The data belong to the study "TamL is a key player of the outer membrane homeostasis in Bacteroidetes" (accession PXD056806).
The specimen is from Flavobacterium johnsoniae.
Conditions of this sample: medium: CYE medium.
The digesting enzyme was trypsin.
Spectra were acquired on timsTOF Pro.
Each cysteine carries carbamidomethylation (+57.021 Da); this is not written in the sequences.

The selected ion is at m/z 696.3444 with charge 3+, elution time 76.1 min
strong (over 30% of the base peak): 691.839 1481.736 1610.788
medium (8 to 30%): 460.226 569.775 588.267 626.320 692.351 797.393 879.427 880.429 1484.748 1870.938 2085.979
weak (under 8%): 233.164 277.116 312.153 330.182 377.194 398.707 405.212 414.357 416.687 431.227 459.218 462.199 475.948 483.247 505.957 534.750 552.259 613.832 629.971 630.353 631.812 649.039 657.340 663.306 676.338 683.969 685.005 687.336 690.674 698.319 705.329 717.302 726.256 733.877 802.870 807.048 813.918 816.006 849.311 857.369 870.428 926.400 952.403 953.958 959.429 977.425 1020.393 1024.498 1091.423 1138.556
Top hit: ESLFEVMLNSDKENYIR
P(correct): 0.99
Molecular formula: C91H143N23O31S; Calculated monoisotopic mass: 2086.0041 Da; Precursor mass error: +3.5 ppm; Explained intensity: 57%; Backbone bonds with an ion: 8 of 16; Protein match: 3-keto-alpha-glucoside-1,2-lyase/3-keto-2-hydroxy-glucal hydratase domain-containing protein (SAMN05444388_10431, A0A1M5M393); Position in protein: 88-104; Precursor neutral mass: 2086.011 Da; Order not shown by the fragments: E1-S2, S10-R17
Identified fragments: 277.116: internal FE, 312.153: b3-H2O, 459.218: b4-H2O, 569.775: y9 2+, 588.267: b5-H2O, 626.320: y10 2+, 676.338: y5-H2O, 687.336: b6-H2O, 690.674: prec-NH3 3+, 691.839: y11 2+, 797.393: y13-NH3 2+, 870.428: y14-H2O 2+, 879.427: y14 2+, 1024.498: y8, 1138.556: y9, 1481.736: y12, 1610.788: y13, 1870.938: y15